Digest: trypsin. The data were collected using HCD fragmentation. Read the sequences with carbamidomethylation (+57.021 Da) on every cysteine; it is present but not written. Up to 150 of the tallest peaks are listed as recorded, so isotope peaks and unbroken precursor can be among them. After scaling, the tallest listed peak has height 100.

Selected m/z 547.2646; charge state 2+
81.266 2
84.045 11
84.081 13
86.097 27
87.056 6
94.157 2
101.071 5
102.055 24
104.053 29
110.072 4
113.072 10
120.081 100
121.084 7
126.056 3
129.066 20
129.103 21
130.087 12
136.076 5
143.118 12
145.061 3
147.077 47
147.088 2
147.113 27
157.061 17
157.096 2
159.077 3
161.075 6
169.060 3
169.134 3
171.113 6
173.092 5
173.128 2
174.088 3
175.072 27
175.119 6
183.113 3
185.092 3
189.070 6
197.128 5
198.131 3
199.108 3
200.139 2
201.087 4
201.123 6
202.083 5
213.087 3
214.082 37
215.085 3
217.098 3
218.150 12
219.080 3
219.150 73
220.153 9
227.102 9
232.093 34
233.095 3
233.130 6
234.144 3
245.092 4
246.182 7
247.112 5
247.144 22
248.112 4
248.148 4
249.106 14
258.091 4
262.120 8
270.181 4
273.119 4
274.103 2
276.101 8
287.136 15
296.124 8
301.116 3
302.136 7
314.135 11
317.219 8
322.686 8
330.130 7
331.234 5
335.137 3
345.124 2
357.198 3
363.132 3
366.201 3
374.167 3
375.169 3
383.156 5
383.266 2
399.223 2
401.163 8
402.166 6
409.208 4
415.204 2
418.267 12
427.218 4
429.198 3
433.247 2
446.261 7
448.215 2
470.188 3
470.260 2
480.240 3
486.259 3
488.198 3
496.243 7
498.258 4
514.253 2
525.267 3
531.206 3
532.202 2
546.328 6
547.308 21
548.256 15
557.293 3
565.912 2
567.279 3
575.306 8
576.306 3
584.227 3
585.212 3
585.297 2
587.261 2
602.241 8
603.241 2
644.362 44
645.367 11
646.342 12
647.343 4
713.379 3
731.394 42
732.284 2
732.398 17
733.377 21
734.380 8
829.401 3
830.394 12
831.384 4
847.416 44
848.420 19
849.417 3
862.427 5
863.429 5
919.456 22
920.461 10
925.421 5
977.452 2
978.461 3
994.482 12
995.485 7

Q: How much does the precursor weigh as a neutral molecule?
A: 1092.515 Da [(m/z − 1.00728) × 2].

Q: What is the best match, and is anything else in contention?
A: SSGMSPESIAK
Confidence: confident, 99%

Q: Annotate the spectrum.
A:
mz,ion
84.05,imm E-H2O
84.08,imm K-NH3
86.10,imm L/I
102.06,imm E
104.05,imm M
129.10,y1-H2O+
130.09,y1-NH3+
147.08,a2+
147.11,y1+
157.06,b2-H2O+
175.07,b2+
200.14,y2-H2O+
201.12,y2-NH3+
214.08,b3-H2O+
215.09,b3-H2O+ 13C
218.15,y2+
232.09,b3+
233.10,b3+ 13C
258.09,int(SGM-H2O)
276.10,int(SGM)
296.12,int(SPE-H2O)
314.14,int(SPE)
322.69,y6++
331.23,y3+
335.14,a4+
345.12,b4-H2O+
357.20,y7-H2O++
363.13,b4+
366.20,y7++
418.27,y4+
427.22,int(PESI)
498.26,int(PESIA)
644.36,y6+
645.37,y6+ 13C
713.38,y7-H2O+
731.39,y7+
732.40,y7+ 13C
862.43,y8+
863.43,y8+ 13C
919.46,y9+
920.46,y9+ 13C
Probably co-isolated: VFNSAEEAVK (2+, m/z 547.28): y2+ 246.18, b2+ 247.14, y3+ 317.22, y4+ 446.26, y5+ 575.31, y6+ 646.34, y7+ 733.38, y8+ 847.42, y9+ 994.48